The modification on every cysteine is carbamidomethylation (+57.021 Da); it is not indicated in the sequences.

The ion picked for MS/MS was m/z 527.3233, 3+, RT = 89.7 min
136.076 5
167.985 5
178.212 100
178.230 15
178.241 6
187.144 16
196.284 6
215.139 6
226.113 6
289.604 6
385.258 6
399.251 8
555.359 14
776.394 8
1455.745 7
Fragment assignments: a2 187.144; b2 215.139; y3 385.258; y6++ 399.251; y5 555.359
Likeliest peptide: TLINELVK(+114.04)GILPR
Assignment confidence: probable
Matched intensity: 24% | Backbone bonds with an ion: 4 of 12 | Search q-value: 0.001 | Protein: Cytoplasmic dynein 1 heavy chain 1 (DYNC1H1, Q14204) | Residues: 4450-4462 | Species: Homo sapiens | Neutral mass: 1578.948 Da | Order not shown by the fragments: T1-L2, I3-V7, G9-I10, L11-R13

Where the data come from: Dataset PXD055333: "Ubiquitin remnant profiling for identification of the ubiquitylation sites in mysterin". The sample is from Homo sapiens. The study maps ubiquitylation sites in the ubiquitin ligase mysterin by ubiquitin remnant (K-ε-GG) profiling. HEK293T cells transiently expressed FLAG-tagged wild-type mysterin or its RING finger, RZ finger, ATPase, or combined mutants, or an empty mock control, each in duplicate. Conditions of this sample: strain: HEK293T; material: cells; genotype: mysterin RING finger mutant (H4014N) overexpression; extract: K-ε-GG ubiquitin remnant peptide enrichment. The peptides result from digestion with trypsin. Fragmentation by HCD; spectra measured on Orbitrap Fusion Lumos.